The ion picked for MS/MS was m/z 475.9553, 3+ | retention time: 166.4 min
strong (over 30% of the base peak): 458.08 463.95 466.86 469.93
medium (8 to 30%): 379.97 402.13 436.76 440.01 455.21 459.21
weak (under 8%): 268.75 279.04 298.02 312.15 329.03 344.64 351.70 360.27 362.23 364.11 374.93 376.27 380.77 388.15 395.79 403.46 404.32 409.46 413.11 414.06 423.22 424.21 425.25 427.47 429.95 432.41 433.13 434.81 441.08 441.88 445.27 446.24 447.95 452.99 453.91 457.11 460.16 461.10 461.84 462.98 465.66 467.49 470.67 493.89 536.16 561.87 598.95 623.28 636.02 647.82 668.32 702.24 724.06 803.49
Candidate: not identified
Observed mass: 1424.844 Da

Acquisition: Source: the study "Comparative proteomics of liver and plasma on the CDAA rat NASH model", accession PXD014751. Sampled organism(s): Rattus norvegicus. The sample: strain: Han Wistar (RjHan:WI); time: 12 weeks on diet; diet: CDAA and CSAA animals mixed in one TMT plex. The proteins had been digested by trypsin. Acquisition details: instrument Orbitrap Fusion Lumos, fragmentation CID. Fragment masses are of low resolution, good to about 0.5 m/z.